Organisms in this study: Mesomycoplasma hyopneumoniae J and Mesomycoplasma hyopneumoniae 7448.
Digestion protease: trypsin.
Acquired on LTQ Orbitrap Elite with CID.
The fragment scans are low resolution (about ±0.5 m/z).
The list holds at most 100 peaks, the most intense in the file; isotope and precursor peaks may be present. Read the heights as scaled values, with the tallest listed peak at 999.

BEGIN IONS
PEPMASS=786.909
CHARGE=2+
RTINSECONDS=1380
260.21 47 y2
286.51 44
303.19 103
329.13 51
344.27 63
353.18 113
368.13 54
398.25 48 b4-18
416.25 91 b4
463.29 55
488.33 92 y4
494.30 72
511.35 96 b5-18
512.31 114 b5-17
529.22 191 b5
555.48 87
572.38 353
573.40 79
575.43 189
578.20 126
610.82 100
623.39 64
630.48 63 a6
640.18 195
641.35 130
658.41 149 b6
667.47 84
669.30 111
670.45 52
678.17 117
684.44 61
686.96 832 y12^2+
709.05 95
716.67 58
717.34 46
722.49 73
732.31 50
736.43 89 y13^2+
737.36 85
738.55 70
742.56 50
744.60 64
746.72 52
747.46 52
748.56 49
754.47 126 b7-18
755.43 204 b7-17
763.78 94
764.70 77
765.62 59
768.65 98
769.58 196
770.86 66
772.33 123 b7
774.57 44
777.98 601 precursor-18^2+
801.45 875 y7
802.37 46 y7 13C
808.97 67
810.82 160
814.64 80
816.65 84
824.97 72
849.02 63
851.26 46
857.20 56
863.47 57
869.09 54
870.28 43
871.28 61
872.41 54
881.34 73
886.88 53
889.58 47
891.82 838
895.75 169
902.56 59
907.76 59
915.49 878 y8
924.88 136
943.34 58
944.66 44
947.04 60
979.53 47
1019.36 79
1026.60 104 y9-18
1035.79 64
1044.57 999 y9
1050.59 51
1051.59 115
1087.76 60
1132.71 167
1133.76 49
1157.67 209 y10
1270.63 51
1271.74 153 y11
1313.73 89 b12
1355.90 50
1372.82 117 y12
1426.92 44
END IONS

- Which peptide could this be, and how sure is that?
  TVTNLENPSEEVLK
Certainty: high
Alternative assignments: none in contention